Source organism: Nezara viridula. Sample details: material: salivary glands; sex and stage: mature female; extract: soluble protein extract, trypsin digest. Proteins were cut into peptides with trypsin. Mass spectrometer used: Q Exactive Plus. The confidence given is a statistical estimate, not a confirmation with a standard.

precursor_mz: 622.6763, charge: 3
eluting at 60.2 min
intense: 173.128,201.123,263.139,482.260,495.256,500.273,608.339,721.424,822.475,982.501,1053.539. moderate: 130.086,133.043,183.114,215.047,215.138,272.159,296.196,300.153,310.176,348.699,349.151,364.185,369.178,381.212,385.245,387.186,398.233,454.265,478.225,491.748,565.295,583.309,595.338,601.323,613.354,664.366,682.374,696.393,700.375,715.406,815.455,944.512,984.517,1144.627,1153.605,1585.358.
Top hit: ISLADITVAC[Carbamidomethyl]TLLNAYK 0.90
Modified residues: carbamidomethylation on C10
Chemical formula: C83H140N20O26S
Theoretical neutral mass: 1864.9968 Da
Error: +5.5 ppm
Bond coverage: 12 of 16
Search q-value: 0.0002
Species: Nezara viridula
Order not shown by the fragments: I1-S2, L3-A4, T7-V8, Y16-K17
Labelled peaks: 310.18 (y2), 381.21 (y3), 495.26 (y4), 608.34 (y5), 721.42 (y6), 822.48 (y7), 982.50 (y8), 1053.54 (y9), 201.12 (b2), 385.25 (b4), 500.27 (b5), 613.35 (b6), 130.09 (y1-NH3), 364.19 (y3-NH3), 478.23 (y4-NH3), 183.11 (b2-H2O), 296.20 (b3-H2O), 482.26 (b5-H2O), 595.34 (b6-H2O), 696.39 (b7-H2O), 173.13 (a2), 215.14 (int. IT), 272.16 (int. SLA), 300.15 (int. LAD), 349.15 (int. NAY), 387.19 (int. SLAD), 133.04 (imm C(cam))